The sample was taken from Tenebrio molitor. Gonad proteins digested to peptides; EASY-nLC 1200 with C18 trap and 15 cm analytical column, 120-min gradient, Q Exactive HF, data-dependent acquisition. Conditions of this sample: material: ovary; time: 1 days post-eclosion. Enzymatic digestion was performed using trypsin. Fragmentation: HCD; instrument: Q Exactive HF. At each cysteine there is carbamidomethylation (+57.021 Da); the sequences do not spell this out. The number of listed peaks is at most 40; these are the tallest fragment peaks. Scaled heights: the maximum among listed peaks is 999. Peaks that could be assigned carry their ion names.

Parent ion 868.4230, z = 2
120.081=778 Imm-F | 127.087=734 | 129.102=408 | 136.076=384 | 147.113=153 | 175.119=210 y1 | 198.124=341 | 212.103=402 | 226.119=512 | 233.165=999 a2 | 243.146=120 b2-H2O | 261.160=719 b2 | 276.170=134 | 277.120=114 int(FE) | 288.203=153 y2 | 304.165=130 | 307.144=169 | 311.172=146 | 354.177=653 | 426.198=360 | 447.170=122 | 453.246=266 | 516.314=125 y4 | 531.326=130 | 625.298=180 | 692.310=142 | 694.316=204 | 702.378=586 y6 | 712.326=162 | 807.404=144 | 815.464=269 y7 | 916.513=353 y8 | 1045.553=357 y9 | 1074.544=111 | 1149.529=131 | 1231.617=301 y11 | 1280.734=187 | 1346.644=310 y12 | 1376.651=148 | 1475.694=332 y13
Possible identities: {"LFEDGEETLGEEVLR": "99%"}
Theoretical neutral mass: 1734.8312 Da; Precursor error: +0.1 ppm; Explained intensity: 47%; Backbone bonds with an ion: 10 of 14; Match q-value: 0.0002; Species: Tenebrio molitor